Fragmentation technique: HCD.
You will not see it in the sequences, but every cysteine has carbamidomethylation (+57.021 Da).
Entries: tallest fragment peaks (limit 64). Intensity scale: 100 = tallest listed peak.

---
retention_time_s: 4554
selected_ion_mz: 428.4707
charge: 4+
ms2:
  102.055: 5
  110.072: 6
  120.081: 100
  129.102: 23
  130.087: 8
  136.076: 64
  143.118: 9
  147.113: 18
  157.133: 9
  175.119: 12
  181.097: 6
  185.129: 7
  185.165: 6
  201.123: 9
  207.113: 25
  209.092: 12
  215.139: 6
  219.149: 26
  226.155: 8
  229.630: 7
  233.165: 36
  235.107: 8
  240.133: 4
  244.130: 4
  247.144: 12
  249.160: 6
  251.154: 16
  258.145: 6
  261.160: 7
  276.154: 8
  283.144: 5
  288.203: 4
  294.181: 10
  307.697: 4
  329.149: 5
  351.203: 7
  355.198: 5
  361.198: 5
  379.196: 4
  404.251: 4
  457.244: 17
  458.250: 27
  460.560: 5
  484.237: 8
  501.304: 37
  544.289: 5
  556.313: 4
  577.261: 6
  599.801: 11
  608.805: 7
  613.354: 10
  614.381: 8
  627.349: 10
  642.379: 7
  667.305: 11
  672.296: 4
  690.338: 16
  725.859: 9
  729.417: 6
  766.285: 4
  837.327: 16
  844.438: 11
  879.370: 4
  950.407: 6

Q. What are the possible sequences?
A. FLAYEDKN[Deamidated]DIPKEK
Posterior probability: 99%

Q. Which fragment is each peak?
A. 102.055 -> imm(E), 120.081 -> imm(F), 129.102 -> y1-H2O, 130.087 -> y1-NH3, 136.076 -> imm(Y), 147.113 -> y1, 157.133 -> LA-CO internal, 185.129 -> LA internal, 207.113 -> AY-CO internal, 226.155 -> PK internal, 233.165 -> a2, 235.107 -> AY internal, 244.130 -> DK internal, 251.154 -> y4^2, 258.145 -> y2-H2O, 261.160 -> b2, 276.154 -> y2, 307.697 -> y5^2, 355.198 -> PKE internal, 404.251 -> y3, 460.560 -> y11^3, 484.237 -> y12^3, 501.304 -> y4, 544.289 -> y9^2, 599.801 -> y10-H2O^2, 608.805 -> y10^2, 614.381 -> y5, 690.338 -> y11^2, 725.859 -> y12^2, 729.417 -> y6, 844.438 -> y7

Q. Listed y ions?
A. y1, y2, y3, y4, y5, y6, y7, y9, y10, y11 and y12.

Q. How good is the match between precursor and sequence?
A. The theoretical value, m/z 428.4701, yields a relative error of +1.4 ppm.